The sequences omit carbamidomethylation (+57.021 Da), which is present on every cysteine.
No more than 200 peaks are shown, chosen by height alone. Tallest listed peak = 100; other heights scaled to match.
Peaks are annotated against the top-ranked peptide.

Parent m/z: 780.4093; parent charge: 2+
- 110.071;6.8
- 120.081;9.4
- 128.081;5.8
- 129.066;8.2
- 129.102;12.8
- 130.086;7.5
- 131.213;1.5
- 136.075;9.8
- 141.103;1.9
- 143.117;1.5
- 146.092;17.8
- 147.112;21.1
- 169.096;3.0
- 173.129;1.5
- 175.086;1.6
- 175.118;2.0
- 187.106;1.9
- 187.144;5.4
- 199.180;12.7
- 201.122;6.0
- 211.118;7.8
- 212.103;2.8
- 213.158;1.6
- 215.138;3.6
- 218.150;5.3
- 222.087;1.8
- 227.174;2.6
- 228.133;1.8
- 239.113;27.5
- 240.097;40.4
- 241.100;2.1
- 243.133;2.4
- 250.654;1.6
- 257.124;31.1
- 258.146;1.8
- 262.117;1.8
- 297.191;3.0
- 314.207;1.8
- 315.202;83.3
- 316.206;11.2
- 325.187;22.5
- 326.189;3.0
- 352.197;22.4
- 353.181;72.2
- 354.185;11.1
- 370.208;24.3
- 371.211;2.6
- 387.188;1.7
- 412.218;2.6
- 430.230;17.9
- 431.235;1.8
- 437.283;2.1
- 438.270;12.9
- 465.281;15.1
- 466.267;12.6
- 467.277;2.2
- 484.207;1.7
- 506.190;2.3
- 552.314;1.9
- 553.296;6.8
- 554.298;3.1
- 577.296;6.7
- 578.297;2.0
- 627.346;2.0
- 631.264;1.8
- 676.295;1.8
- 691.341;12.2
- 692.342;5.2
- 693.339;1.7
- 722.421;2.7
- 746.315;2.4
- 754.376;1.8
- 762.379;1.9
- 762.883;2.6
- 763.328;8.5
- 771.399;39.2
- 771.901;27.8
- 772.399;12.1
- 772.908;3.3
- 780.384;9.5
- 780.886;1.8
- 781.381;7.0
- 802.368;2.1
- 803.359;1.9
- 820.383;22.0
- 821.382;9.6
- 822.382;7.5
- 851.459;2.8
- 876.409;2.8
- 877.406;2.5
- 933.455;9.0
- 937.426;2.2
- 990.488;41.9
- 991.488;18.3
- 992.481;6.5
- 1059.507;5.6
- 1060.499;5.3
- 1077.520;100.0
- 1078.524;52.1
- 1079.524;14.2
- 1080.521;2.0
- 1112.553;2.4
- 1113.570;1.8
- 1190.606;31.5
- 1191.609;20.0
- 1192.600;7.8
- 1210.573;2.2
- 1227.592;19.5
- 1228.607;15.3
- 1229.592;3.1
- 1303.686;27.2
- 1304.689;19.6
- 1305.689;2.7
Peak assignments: y10 at 1077.52, y3 at 315.20, b3-NH3 at 353.18, y10 iso1 at 1078.52, y9 at 990.49, b2-NH3 at 240.10, precursor-H2O^2 at 771.40, y11 at 1190.61, b2 at 257.12, precursor-H2O^2 iso1 at 771.90, b2-H2O at 239.11, y12 at 1303.69, b3 at 370.21, b3-H2O at 352.20, y7 at 820.38, y1 at 147.11, y11 iso1 at 1191.61, y12 iso1 at 1304.69, b11-H2O at 1227.59, y9 iso1 at 991.49, y4 at 430.23, b4-H2O at 465.28, y10 iso2 at 1079.52, y1-H2O at 129.10, int(LI-CO) at 199.18, b4-NH3 at 466.27, y6 at 691.34, precursor-H2O^2 iso2 at 772.40, y3 iso1 at 316.21, b3-NH3 iso1 at 354.19, y7 iso1 at 821.38, immonium F at 120.08, y7 iso2 at 822.38, y1-NH3 at 130.09, b5-NH3 at 553.30, y5 at 577.30, y2-NH3 at 201.12, y10-H2O at 1059.51, y2 at 218.15, y6 iso1 at 692.34, int(IE-CO) at 215.14, b5-NH3 iso1 at 554.30, y3-H2O at 297.19, int(PA) at 169.10, b8-H2O at 851.46, b7-H2O at 722.42, y12 iso2 at 1305.69, b3 iso1 at 371.21, int(LI) at 227.17, y4-H2O at 412.22, int(IE) at 243.13, int(ENFD) at 506.19, b2-NH3 iso1 at 241.10, y7-H2O at 802.37, y10 iso3 at 1080.52, b6 at 627.35, y5 iso1 at 578.30, int(PA-CO) at 141.10, b5-H2O at 552.31, y7-NH3 at 803.36, int(NF) at 262.12, int(ISG) at 258.15, int(LIS) at 314.21, y4 iso1 at 431.24, int(SGIE) at 387.19
Candidate: QQLISGIENFDPAK
Confidence: secure, 99%
Modified residues: none | Elemental formula: C69H110N18O23 | Calculated monoisotopic mass: 1558.7991 Da | Explained intensity: 81% | Cleavages seen: 12 of 13 | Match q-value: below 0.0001 | Species: Nasonia vitripennis | Measured neutral mass: 1558.804 Da | Order not fixed by the main ion series: none

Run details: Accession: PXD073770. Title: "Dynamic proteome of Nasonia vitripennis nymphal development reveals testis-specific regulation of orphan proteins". This one is from Nasonia vitripennis. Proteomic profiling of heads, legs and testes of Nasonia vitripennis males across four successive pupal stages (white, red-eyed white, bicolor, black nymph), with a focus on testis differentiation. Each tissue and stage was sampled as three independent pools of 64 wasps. Proteolysis: trypsin. The instrument was Q Exactive HF.